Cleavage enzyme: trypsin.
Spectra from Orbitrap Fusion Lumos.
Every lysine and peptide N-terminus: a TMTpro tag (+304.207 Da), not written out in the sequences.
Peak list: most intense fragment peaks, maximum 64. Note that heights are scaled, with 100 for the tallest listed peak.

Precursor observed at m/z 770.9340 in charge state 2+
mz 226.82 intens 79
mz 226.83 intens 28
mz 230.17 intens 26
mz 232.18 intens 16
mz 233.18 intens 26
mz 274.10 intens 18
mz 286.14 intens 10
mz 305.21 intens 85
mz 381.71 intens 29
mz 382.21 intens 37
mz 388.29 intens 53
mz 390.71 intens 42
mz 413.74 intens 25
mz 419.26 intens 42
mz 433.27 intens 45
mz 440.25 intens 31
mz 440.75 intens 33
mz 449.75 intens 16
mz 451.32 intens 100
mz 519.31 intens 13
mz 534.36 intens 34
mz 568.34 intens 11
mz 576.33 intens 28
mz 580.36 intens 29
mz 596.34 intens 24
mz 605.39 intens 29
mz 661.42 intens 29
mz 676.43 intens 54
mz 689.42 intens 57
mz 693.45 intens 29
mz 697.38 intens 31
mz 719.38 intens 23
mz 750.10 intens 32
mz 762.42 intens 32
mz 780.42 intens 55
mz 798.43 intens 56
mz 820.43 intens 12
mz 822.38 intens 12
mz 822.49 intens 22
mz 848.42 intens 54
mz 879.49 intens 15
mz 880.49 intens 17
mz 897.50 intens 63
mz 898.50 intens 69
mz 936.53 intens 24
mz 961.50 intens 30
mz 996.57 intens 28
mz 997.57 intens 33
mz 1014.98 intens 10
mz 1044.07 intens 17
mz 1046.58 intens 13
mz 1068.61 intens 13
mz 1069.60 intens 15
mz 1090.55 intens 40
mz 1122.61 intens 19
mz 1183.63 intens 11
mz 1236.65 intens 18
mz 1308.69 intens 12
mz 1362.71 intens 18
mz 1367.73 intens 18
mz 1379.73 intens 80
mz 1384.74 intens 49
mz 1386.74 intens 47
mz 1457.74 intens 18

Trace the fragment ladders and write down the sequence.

With a charge of 2+, the precursor at m/z 770.9340 amounts to 1539.853 Da as a neutral molecule.

Starting from water plus a proton (19.018), the y series reads from the C-terminus:
y1 451.32: +432.30 = K(+304.21)
y2 580.36: +129.04 = E
y3 693.45: +113.09 = L/I
y4 822.49: +129.04 = E
y5 936.53: +114.04 = N
y6 1122.61: +186.08 = W
Remaining mass between the last y ion and MH+: 418.25 = N with the terminal +304.21

b ladder (N-terminus first), start = proton (1.007):
b1 419.26: +418.25 = N with the terminal +304.21
b3 719.38: +300.12 = a mass that would fit H + Y, or N + W
b4 848.42: +129.04 = E
b5 961.50: +113.08 = L/I
b6 1090.55: +129.05 = E
MH+ less water exceeds the last b ion by 432.30, corresponding to K(+304.21)

The peptide that matches is NWNELEK, with a calculated mass of 1539.854 Da. Note that the steps do not separate L from I.

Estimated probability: 99%
Ion assignments: whole tag at 305.21, b1 at 419.26, y1 at 451.32, y2 at 580.36, y3 at 693.45, b3 at 719.38, precursor-NH3^2 at 762.42, a4 at 820.43, y4 at 822.49, b4 at 848.42, y5 at 936.53, b5 at 961.50, b6 at 1090.55, y6 at 1122.61